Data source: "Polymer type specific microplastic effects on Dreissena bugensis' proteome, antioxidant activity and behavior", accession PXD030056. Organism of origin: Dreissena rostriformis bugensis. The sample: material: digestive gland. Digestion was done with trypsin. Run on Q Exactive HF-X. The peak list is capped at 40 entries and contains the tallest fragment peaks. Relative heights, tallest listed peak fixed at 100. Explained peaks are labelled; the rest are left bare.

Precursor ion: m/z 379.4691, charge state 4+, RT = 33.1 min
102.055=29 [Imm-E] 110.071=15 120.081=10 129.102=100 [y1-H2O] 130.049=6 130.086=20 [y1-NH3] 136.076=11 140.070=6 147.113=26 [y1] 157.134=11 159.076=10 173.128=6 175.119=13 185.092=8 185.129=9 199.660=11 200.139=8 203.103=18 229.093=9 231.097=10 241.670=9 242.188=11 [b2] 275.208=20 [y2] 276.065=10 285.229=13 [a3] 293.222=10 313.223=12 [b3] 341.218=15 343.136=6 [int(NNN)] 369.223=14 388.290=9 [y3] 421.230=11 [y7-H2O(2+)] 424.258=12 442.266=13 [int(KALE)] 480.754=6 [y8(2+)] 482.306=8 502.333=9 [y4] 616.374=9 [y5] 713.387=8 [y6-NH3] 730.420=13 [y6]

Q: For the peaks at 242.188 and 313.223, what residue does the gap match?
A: For a gap of 71.035, the match is alanine (A), with residue mass 71.037.

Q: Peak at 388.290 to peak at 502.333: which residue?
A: For a gap of 114.043, the match is asparagine (N), with residue mass 114.043.

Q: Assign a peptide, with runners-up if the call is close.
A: LKALETENNNLKK
Match probability: 0.99